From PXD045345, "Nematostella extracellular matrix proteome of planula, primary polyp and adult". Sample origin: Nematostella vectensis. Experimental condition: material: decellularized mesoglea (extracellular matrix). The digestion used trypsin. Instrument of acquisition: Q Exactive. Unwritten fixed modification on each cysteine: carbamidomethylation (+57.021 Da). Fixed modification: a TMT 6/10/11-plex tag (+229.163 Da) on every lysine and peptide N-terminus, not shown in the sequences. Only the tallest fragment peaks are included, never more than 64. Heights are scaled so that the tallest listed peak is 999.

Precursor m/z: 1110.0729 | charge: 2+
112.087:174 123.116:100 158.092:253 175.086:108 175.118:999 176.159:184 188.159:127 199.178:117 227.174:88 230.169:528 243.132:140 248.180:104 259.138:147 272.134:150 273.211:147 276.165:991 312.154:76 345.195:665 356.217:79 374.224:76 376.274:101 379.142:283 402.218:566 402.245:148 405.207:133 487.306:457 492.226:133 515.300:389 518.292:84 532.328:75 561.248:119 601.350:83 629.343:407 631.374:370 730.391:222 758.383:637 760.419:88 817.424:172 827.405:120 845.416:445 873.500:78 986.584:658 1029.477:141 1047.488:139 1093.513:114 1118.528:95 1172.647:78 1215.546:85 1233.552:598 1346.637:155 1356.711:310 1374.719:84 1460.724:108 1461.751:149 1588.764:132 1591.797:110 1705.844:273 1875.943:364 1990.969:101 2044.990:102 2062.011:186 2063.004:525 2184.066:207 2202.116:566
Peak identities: 175.118 = y1, 276.165 = y2, 405.207 = y3, 518.292 = y4, 631.374 = y5, 760.419 = y6, 873.500 = y7, 986.584 = y8, 1172.647 = y10, 1374.719 = y11, 1461.751 = y12, 345.195 = b1, 402.218 = b2, 515.300 = b3, 629.343 = b4, 758.383 = b5, 845.416 = b6, 1047.488 = b7, 1118.528 = b8, 1233.552 = b9, 1346.637 = b10, 1588.764 = b12, 158.092 = y1-17, 259.138 = y2-17, 1356.711 = y11-18, 827.405 = b6-18, 1029.477 = b7-18, 1215.546 = b9-18, 374.224 = a2, 487.306 = a3, 601.350 = a4, 730.391 = a5, 817.424 = a6, 199.178 = int. LL-28, 227.174 = int. LL, 243.132 = int. LE, 356.217 = int. LLE, 112.087 = Imm-R-17, 230.169 = intact tag
Best match: DGINESW(ox)ADLLELIETR
Confidence: high, 90%
Share of listed intensity explained: 71%; Bond coverage: 16 of 16; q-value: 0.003; From protein: Spectrin beta chain (NEMVEDRAFT_v1g165235, A7S1C0); Position in protein: 1761-1777; Taxon: Nematostella vectensis; Measured neutral mass: 2218.131 Da; Residues whose order the peaks leave open: none